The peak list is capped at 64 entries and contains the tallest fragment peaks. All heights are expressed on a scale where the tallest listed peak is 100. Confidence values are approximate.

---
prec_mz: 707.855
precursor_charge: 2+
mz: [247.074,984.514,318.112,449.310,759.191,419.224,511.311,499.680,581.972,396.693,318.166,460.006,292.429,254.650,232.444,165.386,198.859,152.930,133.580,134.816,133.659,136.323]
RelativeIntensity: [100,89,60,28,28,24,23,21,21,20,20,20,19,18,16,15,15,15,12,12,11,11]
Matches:
1) MDALFSALFGGTGK: 90%
Elemental formula: C64H99N15O19S; Monoisotopic mass: 1413.6962 Da; Intensity explained: 46%; Bonds covered: 4 of 13; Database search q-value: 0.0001
Fragment annotation: 247.07 b2+; 984.51 y10+; 318.11 b3+; 419.22 y5+

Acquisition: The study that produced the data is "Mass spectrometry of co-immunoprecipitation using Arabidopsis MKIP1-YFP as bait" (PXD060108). The biological material was derived from Arabidopsis thaliana. Soluble leaf proteins immunoprecipitated with anti-YFP µMACS beads; TCA precipitation, microwave trypsin digestion, optional Phoenix cleanup; nanoAcquity C18 90-min gradient, Q Exactive DDA top12 HCD; MaxQuant. Sample conditions: strain: Col-0; extract: anti-YFP co-immunoprecipitate. Cleaved with trypsin. The data come from Q Exactive. Fragment peaks have been charge-reduced to 1+ wherever their charge could be determined.